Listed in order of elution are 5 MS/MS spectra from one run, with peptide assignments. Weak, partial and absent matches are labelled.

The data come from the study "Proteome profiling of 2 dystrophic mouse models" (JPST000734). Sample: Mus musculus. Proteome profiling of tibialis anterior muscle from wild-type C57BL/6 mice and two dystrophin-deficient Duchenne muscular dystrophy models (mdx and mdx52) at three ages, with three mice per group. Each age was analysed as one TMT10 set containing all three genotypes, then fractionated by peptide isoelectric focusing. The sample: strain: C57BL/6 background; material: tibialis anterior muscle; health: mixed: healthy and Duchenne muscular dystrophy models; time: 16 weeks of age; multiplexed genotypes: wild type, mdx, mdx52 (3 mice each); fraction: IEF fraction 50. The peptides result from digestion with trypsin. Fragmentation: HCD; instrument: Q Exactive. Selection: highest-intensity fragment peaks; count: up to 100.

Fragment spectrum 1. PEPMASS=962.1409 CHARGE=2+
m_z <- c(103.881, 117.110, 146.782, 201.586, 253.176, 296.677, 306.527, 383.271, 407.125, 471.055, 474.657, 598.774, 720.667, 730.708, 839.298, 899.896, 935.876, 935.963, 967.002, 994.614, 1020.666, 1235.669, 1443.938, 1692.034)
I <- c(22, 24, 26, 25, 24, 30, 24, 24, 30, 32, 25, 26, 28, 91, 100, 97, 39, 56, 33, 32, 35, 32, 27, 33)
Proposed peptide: no reliable match

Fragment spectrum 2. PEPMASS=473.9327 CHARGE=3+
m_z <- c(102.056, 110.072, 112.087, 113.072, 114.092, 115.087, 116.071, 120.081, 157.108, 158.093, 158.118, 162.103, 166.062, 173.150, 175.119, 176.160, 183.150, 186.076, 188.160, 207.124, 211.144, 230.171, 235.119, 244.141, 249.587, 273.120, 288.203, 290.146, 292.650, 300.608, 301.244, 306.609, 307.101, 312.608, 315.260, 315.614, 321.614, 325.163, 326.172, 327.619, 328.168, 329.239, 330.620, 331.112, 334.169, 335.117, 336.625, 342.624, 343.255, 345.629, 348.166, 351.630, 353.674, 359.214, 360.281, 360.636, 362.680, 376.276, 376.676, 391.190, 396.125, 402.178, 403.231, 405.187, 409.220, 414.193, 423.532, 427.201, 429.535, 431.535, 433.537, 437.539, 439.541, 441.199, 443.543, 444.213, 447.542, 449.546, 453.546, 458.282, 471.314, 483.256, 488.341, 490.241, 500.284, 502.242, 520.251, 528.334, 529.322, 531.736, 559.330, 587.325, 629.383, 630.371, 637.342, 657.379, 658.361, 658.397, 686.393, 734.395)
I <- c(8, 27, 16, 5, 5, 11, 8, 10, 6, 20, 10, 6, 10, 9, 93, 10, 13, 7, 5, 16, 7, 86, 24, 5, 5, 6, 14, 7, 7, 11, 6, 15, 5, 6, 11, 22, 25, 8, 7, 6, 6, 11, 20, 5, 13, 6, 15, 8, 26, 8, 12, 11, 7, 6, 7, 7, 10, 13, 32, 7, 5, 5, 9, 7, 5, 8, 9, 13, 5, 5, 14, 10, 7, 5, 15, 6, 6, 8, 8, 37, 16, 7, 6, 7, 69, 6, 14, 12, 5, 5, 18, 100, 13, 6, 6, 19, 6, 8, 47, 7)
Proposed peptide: [TMT6plex]-VEEVPHPLDR
Assignment confidence: confident
Close rivals: none found
Modifications: a TMT 6/10/11-plex tag on the N-terminus
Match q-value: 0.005
Fragment matches: b_3 (587.33), y_1 (175.12), intact tag (230.17), y_4 (500.28), b_4 (686.39), b_2 (458.28), Imm-H (110.07), y_1-NH3 (158.09), a_3 (559.33), Imm-R-NH3 (112.09), b_1 (329.24), y_3 (403.23), Imm-E (102.06), a_4 (658.40), internal EVP (326.17), y_2 (290.15), y_6 (734.40), y_4-NH3 (483.26), a_1 (301.24), y_2-NH3 (273.12), y_1-H2O (157.11), y_5 (637.34)

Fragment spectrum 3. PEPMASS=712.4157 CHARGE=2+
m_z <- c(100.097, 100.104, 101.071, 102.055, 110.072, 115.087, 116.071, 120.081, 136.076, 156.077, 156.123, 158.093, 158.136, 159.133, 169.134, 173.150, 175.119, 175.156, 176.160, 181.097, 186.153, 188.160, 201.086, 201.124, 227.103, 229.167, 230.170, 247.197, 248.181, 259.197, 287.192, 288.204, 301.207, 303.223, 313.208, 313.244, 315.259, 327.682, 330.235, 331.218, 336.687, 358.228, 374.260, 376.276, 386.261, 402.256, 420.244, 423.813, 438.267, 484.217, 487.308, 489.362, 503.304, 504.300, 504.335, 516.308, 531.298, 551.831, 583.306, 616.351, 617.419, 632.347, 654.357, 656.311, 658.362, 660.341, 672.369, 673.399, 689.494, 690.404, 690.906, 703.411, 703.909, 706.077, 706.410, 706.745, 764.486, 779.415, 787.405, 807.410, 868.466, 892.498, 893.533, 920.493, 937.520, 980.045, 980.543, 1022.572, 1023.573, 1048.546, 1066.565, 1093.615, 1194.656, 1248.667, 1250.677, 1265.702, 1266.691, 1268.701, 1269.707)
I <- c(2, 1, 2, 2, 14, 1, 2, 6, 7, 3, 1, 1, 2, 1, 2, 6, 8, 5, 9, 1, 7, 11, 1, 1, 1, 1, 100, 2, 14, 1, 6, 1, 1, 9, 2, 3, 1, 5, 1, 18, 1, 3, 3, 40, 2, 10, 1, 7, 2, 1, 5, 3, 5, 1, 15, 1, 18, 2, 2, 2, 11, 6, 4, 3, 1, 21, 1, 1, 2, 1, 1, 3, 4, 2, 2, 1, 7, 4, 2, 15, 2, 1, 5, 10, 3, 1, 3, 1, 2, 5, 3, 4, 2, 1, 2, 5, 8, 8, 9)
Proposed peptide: [TMT6plex]-TAEEFLQK[TMT6plex]
Assignment confidence: confident
Close rivals: none found
Modifications: a TMT 6/10/11-plex tag on the N-terminus and a TMT 6/10/11-plex tag on K8
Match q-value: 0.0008
Fragment matches: intact tag (230.17), y_1 (376.28), b_4 (660.34), b_3 (531.30), b_1 (331.22), y_2 (504.34), b_5 (807.41), y_3 (617.42), b_2 (402.26), b_6 (920.49), a_1 (303.22), y_4 (764.49), a_4 (632.35), Imm-F (120.08), a_3 (503.30), b_7 (1048.55), y_5 (893.53), y_2-NH3 (487.31), a_5 (779.42), y_7 (1093.62), precursor-H2O^2+i (703.91), precursor-H2O^2 (703.41), a_2 (374.26), Imm-E (102.06), Imm-Q (101.07), y_5-H2O^2 (438.27), a_6 (892.50), y_6 (1022.57)

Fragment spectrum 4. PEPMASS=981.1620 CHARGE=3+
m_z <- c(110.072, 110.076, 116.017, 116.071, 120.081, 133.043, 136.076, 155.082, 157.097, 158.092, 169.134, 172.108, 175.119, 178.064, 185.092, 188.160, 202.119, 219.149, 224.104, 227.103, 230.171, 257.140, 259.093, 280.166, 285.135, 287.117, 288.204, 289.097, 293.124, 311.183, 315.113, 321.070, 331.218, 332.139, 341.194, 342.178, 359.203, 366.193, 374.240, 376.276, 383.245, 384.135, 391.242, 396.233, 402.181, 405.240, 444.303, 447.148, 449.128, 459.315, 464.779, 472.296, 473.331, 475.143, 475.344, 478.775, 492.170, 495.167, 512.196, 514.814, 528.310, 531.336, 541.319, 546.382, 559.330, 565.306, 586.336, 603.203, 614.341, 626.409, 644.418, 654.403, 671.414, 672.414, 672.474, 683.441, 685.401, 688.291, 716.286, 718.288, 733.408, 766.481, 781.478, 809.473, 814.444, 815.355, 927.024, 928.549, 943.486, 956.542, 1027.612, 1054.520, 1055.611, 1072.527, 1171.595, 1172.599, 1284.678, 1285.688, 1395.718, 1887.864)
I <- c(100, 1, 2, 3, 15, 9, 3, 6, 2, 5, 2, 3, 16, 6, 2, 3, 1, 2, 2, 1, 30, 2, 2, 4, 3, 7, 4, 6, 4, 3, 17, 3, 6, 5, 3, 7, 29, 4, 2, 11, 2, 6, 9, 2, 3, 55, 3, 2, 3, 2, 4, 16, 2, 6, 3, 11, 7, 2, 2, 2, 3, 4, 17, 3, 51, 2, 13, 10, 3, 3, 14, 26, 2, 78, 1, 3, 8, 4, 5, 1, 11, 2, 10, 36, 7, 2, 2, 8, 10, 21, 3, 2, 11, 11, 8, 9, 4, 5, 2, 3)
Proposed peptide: [TMT6plex]-ELSIHFVPGC[Carbamidomethyl]C[Carbamidomethyl]QLVEEEVNIPSR
Assignment confidence: confident
Close rivals: none found
Modifications: a TMT 6/10/11-plex tag on the N-terminus, carbamidomethylation on C10 and carbamidomethylation on C11
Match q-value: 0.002
Fragment matches: Imm-H (110.07), b_4 (672.41), b_5^2 (405.24), b_3 (559.33), b_5 (809.47), intact tag (230.17), y_3 (359.20), b_4-H2O (654.40), b_6 (956.54), b_3-H2O (541.32), internal PGC[Carbamidomethyl] (315.11), b_2 (472.30), y_1 (175.12), Imm-F (120.08), a_4 (644.42), y_5 (586.34), b_6^2 (478.78), b_7 (1055.61), y_9 (1072.53), a_5 (781.48), internal PGC[Carbamidomethyl]C[Carbamidomethyl]Q (603.20), y_8 (943.49), Imm-C(cam) (133.04), y_10+i (1172.60), y_10 (1171.60), a_6 (928.55), y_6 (685.40), y_7 (814.44), y_3-NH3 (342.18), internal PG (155.08), internal C[Carbamidomethyl]Q (289.10), internal PGC[Carbamidomethyl]C[Carbamidomethyl] (475.14), a_1 (331.22), y_1-NH3 (158.09), y_11+i (1285.69), internal PGC[Carbamidomethyl]C[Carbamidomethyl]QL (716.29), a_3 (531.34), y_11 (1284.68), y_3-H2O (341.19), a_7 (1027.61), internal C[Carbamidomethyl]QL (402.18), a_2 (444.30), internal HF (285.14), b_7^2 (528.31), internal C[Carbamidomethyl]C[Carbamidomethyl]Q (449.13), internal C[Carbamidomethyl]C[Carbamidomethyl] (321.07), internal PS (185.09), internal HF-CO (257.14), b_5-H2O^2 (396.23), y_12-NH3 (1395.72), y_9-H2O (1054.52), internal PS-CO (157.10), internal EE (259.09)

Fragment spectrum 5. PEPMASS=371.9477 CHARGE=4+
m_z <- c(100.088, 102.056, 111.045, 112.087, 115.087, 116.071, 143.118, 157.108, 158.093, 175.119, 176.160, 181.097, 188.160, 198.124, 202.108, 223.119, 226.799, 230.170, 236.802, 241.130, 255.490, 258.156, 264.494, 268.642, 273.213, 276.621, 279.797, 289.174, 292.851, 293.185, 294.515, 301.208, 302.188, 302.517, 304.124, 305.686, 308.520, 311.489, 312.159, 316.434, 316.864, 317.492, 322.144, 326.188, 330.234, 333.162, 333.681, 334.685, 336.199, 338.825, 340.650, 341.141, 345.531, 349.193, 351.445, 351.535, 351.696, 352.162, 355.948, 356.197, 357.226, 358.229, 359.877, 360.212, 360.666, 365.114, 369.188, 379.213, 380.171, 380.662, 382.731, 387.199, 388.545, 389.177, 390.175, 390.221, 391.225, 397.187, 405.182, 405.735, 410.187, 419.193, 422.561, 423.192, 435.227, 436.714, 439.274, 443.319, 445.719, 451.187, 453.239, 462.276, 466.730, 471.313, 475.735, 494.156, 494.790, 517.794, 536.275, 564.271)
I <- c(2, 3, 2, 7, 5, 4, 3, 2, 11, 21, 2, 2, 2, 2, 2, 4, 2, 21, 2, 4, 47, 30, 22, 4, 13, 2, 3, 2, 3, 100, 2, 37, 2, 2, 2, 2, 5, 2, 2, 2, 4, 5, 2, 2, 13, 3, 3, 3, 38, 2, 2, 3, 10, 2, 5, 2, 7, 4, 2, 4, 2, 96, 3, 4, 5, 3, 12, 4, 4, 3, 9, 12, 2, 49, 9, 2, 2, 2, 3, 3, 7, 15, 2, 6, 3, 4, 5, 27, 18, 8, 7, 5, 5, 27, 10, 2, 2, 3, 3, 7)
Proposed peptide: unassigned